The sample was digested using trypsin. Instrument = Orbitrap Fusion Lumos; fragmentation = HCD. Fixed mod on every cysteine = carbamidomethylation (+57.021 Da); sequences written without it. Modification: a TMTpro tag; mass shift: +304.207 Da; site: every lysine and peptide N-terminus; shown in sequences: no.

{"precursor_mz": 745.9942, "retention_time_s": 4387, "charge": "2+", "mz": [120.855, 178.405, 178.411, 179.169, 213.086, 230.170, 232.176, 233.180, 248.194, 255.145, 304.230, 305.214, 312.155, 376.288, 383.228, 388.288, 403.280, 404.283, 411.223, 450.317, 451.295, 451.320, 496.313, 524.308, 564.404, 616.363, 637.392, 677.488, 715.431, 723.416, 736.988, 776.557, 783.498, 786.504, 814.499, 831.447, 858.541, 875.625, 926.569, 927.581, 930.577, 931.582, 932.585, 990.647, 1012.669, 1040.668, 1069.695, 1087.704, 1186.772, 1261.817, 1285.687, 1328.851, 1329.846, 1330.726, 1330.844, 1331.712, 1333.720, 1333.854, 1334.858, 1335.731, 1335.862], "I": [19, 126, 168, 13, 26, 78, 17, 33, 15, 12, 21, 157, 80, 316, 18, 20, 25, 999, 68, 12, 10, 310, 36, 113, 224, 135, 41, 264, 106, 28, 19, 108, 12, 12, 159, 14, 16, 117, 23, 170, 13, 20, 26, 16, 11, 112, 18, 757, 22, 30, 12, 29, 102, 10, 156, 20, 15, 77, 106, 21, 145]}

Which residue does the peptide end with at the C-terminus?
Lysine [K].

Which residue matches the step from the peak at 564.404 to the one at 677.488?
Peak-to-peak difference 113.084; matches leucine or isoleucine (L/I), residue mass 113.084.

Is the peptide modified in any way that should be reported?
No, there is none to report.

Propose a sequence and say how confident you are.
VPDVVLIK (0.99)

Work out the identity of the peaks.
404.283: b(1), 1087.704: y(7), 376.288: a(1), 451.320: y(1), 677.488: y(3), 564.404: y(2), 927.581: b(6), 814.499: b(5), 305.214: tag ion, 616.363: b(3), 875.625: y(5), 524.308: internal PDVVL, 1040.668: b(7), 776.557: y(4), 715.431: b(4), 312.155: internal PDV, 411.223: internal PDVV, 637.392: internal PDVVLI, 213.086: internal PD, 736.988: precursor-H2O^2+, 1069.695: y(7)-H2O, 990.647: y(6), 786.504: a(5), 1012.669: a(7)

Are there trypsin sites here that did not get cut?
No site was missed.

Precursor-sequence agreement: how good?
Against the calculated m/z of 745.9937, the error is +0.6 ppm.

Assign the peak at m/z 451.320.
Peak at m/z 451.320, assigned y(1): the last residue (K), charge 1+.

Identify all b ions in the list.
b1, b3, b4, b5, b6 and b7.